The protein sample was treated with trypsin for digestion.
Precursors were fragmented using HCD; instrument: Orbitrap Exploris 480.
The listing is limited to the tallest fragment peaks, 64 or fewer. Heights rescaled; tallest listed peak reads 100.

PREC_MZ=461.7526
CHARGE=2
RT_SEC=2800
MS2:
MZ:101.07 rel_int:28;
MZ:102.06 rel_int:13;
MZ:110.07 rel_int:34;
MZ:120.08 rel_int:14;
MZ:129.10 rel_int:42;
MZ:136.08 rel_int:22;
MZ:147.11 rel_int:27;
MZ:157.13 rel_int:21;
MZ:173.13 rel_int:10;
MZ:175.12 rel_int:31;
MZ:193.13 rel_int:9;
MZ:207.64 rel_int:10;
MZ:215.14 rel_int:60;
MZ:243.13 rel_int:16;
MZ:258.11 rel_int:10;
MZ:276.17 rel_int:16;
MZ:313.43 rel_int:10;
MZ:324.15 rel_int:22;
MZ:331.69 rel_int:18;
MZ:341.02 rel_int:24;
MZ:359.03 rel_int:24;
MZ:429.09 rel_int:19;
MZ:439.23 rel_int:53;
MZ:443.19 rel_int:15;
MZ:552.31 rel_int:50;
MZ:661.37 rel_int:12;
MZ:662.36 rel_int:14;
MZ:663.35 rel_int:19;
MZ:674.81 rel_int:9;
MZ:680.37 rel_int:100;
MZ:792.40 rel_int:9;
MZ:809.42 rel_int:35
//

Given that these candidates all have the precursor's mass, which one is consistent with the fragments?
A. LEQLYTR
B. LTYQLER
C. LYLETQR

Candidate A. The counts of b and y ions that match are 7 for A, 3 for B and 2 for C.

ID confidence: 0.99
Fragment assignments:
y1 175.12
y2 276.17
y3 439.23
y4 552.31
y5 680.37
y6 809.42
b2 243.13
y5-H2O 662.36
y5-NH3 663.35
y5-H2O++ 331.69
y6-NH3 792.40
a2 215.14
internal EQ 258.11
immonium Q 101.07
immonium E 102.06
immonium Y 136.08